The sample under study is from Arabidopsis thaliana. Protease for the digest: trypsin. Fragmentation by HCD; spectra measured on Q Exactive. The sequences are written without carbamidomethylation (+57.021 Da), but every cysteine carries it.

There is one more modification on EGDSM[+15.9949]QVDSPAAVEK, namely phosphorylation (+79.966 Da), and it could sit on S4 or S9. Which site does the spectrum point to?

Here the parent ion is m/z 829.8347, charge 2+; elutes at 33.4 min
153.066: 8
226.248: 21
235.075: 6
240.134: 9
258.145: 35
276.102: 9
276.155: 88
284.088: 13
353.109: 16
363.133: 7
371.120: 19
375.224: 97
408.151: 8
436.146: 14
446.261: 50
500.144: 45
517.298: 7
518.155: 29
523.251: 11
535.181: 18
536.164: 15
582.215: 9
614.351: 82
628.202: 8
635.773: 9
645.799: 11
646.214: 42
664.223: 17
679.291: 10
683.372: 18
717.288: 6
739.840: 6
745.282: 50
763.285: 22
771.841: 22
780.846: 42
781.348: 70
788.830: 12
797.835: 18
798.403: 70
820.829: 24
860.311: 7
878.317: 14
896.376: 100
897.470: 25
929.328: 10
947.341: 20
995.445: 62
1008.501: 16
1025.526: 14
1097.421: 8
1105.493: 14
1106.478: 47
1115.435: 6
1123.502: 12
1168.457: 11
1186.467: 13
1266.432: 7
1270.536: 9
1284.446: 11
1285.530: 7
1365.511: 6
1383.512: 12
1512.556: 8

When tested against y(7) at 781.348, y(8) at 896.376 and y(9) at 995.445, the placement at S9 holds and the placement at S4 does not. It sits on S9: EGDSM[+15.9949]QVDS[+79.9663]PAAVEK.

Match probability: 99%
Fragment assignments:
276.16: y(2)
375.22: y(3)
446.26: y(4)
517.30: y(5)
614.35: y(6)
781.35: y(7)
896.38: y(8)
995.45: y(9)
1123.50: y(10)
1270.54: y(11)
635.77: y(11)(2+)
679.29: y(12)(2+)
536.16: b(5)
664.22: b(6)
763.29: b(7)
878.32: b(8)
1284.45: b(12)
1383.51: b(13)
1512.56: b(14)
258.15: y(2)-H2O
683.37: y(7)-H3PO4
798.40: y(8)-H3PO4
897.47: y(9)-H3PO4
1025.53: y(10)-H3PO4
1105.49: y(10)-H2O
1106.48: y(10)-NH3
284.09: b(3)-H2O
371.12: b(4)-H2O
518.16: b(5)-H2O
646.21: b(6)-H2O
745.28: b(7)-H2O
860.31: b(8)-H2O
947.34: b(9)-H3PO4
1115.44: b(11)-H3PO4
1186.47: b(12)-H3PO4
1266.43: b(12)-H2O
1285.53: b(13)-H3PO4
1365.51: b(13)-H2O
780.85: parent-H3PO4(2+)
797.84: parent-CH4SO(2+)
820.83: parent-H2O(2+)
235.08: int SM[+15.9949]
240.13: int PAA
276.10: int M[+15.9949]Q
363.13: int SM[+15.9949]Q